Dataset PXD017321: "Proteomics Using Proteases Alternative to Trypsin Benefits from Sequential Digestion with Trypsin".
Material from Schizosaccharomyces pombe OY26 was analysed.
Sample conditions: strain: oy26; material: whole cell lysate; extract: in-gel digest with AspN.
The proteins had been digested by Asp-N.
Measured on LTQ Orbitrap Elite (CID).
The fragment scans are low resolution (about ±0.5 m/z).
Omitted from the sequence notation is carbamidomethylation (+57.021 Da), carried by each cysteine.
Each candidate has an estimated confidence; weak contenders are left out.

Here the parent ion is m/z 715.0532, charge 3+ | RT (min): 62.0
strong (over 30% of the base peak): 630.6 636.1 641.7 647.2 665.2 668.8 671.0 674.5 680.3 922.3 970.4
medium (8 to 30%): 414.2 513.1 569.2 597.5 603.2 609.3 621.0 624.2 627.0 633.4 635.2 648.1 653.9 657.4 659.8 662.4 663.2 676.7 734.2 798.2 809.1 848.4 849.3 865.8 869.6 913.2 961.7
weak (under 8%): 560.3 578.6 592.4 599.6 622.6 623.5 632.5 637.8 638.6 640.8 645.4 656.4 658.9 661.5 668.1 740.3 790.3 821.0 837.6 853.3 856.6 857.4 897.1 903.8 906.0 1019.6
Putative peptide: DGKLLNNLRIKNTNTNEVS
Estimated confidence: firm
Taxon: Schizosaccharomyces pombe
Order not shown by the fragments: D1-K3, N6-L8, N12-T13, N16-E17
Peak annotations: {"414.2": "b4", "513.1": "b9^2", "569.2": "b10^2", "624.2": "b6-NH3 or b11-H2O^2", "633.4": "b11^2", "638.6": "y11^2", "647.2": "b17^3", "663.2": "y6", "680.3": "b18^3", "798.2": "b14^2", "809.1": "y14^2", "848.4": "b15^2", "865.8": "y15^2", "922.3": "y16^2", "970.4": "b17^2", "1019.6": "b18^2"}